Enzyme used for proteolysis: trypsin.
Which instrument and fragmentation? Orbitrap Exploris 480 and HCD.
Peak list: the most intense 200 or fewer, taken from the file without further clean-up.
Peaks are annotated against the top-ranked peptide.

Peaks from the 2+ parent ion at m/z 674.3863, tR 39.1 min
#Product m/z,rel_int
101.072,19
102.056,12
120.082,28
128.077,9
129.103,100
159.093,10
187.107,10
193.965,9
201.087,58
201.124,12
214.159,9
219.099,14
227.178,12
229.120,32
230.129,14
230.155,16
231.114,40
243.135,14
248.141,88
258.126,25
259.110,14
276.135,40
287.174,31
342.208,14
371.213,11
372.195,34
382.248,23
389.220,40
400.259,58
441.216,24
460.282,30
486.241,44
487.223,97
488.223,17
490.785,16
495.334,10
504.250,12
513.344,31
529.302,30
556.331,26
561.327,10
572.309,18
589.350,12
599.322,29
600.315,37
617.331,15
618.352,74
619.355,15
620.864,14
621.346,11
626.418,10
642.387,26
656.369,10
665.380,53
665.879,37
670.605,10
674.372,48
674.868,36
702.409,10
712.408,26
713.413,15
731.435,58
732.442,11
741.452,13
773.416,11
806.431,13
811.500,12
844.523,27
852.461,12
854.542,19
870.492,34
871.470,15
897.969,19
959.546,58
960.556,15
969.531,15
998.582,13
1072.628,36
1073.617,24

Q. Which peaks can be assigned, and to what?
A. 101.072 a1 | 102.056 imm E | 120.082 imm F | 201.087 y2-18 | 201.124 int(LD-28) | 219.099 y2 | 227.178 int(LL) | 229.120 int(LD) | 243.135 int(IE) | 248.141 a2 | 258.126 b2-18 | 259.110 b2-17 | 276.135 b2 | 287.174 int(GTK) | 371.213 b3-18 | 372.195 b3-17 | 389.220 b3 | 400.259 int(LGTK) | 460.282 y4 | 486.241 b4-18 | 487.223 b4-17 | 488.223 b4-17 iso1 | 504.250 b4 | 556.331 b10-18^2 | 561.327 y5 | 599.322 b5-18 | 600.315 b5-17 | 617.331 b5 | 618.352 y6 | 619.355 y6 iso1 | 620.864 b11-18^2 | 621.346 b11-17^2 | 665.380 parent-18^2 | 665.879 parent-18^2 iso1 | 712.408 b6-18 | 713.413 b6-18 iso1 | 731.435 y7 | 732.442 y7 iso1 | 844.523 y8 | 870.492 b8-18 | 871.470 b8-17 | 959.546 y9 | 960.556 y9 iso1 | 998.582 b9-18 | 1072.628 y10

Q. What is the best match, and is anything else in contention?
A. QFLDLLGTKIEA 99%